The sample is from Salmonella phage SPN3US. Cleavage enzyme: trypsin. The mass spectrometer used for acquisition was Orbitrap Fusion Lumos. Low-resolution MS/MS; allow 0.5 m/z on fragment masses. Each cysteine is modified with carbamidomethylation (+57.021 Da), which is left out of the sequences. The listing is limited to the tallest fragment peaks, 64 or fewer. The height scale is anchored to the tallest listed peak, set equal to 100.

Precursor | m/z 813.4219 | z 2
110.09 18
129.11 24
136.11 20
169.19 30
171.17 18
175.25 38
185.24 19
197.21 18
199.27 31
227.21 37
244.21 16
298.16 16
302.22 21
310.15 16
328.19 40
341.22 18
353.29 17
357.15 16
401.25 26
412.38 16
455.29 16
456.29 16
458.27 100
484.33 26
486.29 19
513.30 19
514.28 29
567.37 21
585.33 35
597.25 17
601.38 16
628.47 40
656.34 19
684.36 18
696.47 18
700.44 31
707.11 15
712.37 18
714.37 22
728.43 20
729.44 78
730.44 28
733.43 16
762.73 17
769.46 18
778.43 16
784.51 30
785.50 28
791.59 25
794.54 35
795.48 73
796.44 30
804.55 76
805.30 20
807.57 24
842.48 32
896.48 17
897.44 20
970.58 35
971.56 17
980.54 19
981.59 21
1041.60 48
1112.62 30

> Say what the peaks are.
175.25 is y_1 +R; 458.27 is y_4 +PAD; 628.47 is y_6 +GI; 729.44 is y_7 +T; 842.48 is y_8 +I; 970.58 is y_9 +Q; 1041.60 is y_10 +A; 1112.62 is y_11 +A; 714.37 is y_13++ +EW; 199.27 is b_2 +TP; 328.19 is b_3 +E; 514.28 is b_4 +W; 585.33 is b_5 +A; 656.34 is b_6 +A; 784.51 is b_7 +Q; 897.44 is b_8 +I; 712.37 is y_7-NH3; 310.15 is b_3-H2O; 567.37 is b_5-H2O; 980.54 is b_9-H2O; 981.59 is b_9-NH3; 171.17 is a_2; 486.29 is a_4; 804.55 is prec-H2O++; 730.44 is y_7 M+1; 971.56 is y_9 M+1

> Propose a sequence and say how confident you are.
TPEWAAQITGIPADR
P(correct): 0.90

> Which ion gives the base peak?
The peak at m/z 458.27 is the ion y_4, which here means the last 4 residues (PADR), charge 1+.

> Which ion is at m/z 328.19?
The annotation at m/z 328.19 is b_3, which stands for the first 3 residues (TPE), charge 1+.